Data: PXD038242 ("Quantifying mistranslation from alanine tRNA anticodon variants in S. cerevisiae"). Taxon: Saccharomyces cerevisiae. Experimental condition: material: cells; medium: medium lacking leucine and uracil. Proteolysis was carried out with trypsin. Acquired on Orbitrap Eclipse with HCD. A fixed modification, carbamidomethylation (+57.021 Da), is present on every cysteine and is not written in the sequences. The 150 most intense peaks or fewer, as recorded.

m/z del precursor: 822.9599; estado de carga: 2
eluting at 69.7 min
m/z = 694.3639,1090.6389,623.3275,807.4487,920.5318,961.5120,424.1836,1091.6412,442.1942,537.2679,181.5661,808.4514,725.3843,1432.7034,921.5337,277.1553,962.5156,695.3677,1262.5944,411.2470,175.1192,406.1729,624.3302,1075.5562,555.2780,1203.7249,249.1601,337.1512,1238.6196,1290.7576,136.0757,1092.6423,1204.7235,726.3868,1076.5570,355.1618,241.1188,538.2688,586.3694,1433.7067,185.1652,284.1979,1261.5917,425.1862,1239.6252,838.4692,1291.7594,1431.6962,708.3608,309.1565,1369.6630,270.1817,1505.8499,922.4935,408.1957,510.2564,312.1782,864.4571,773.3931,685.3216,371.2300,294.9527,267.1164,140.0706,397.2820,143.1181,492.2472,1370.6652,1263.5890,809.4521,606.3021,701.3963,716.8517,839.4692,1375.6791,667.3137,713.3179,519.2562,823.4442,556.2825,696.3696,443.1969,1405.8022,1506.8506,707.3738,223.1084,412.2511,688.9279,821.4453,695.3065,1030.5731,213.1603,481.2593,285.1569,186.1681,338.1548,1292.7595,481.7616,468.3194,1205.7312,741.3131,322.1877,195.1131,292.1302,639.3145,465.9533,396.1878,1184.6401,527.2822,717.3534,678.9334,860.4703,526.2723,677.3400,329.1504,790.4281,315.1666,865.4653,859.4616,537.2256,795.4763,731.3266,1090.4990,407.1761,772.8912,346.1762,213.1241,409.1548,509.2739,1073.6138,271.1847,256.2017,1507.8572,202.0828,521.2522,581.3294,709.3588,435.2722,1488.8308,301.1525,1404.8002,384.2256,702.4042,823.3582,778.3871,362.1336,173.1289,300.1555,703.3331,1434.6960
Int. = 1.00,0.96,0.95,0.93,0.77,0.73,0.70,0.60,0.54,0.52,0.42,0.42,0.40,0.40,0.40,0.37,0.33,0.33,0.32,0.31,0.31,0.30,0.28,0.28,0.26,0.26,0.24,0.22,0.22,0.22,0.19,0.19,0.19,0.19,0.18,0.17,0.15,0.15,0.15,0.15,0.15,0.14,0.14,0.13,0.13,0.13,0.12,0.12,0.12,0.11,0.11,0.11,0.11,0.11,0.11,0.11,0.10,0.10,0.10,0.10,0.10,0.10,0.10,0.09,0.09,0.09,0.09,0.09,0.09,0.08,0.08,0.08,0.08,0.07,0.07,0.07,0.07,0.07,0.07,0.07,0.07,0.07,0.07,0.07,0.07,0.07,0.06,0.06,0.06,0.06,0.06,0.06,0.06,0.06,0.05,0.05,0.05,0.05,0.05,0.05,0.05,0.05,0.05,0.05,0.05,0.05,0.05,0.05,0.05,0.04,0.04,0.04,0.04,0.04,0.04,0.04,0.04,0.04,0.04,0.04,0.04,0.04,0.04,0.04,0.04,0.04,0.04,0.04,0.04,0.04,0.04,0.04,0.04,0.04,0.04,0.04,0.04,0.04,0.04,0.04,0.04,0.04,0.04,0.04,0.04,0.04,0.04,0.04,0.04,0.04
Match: [Acetyl]-PTNSIK[Acetyl]LLAPDVHR - high, 99%
Elemental formula: C73H121N21O22 | Calculated mass: 1643.8995 Da | Precursor error: +3.5 ppm | Bonds covered: 13 of 13 | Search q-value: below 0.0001 | Protein: Ribose-phosphate pyrophosphokinase 3 (PRS3, P38689) | Protein's organism: Saccharomyces cerevisiae | Observed mass: 1643.905 Da | Residues whose order the peaks leave open: none
Ion assignments: b1 140.0706; immonium K(ac) 143.1181; y1 175.1192; int NS 202.0828; a2 213.1241; b2-H2O 223.1084; b2 241.1188; int IK[Acetyl]-CO 256.2017; int IK[Acetyl] 284.1979; y2 312.1782; int NSI 315.1666; b3-H2O 337.1512; b3-H2O isotope 338.1548; b3 355.1618; int SIK[Acetyl] 371.2300; int IK[Acetyl]L 397.2820; y3 411.2470; y3 isotope 412.2511; b4-H2O 424.1836; b4-H2O isotope 425.1862; b4 442.1942; b4 isotope 443.1969; int K[Acetyl]LLA 468.3194; y4 526.2723; a5 527.2822; b5-H2O 537.2679; b5-H2O isotope 538.2688; b5 555.2780; b5 isotope 556.2825; y5-NH3 606.3021; y5 623.3275; y5 isotope 624.3302; y6-NH3 677.3400; y6 694.3639; y6 isotope 695.3677; y6 2nd isotope 696.3696; b6-H2O 707.3738; b6-NH3 708.3608; b6-NH3 isotope 709.3588; b6 725.3843; b6 isotope 726.3868; y7-NH3 790.4281; y7 807.4487; y7 isotope 808.4514; y7 2nd isotope 809.4521; b7 838.4692; b7 isotope 839.4692; y8 920.5318; y8 isotope 921.5337; y9-NH3 1073.6138; y9 1090.6389; y9 isotope 1091.6412; y9 2nd isotope 1092.6423; y10 1203.7249; y10 isotope 1204.7235; y10 2nd isotope 1205.7312; y11 1290.7576; y11 isotope 1291.7594; y11 2nd isotope 1292.7595; y12 1404.8002; y13-NH3 1488.8308; y13 1505.8499; y13 isotope 1506.8506; y13 2nd isotope 1507.8572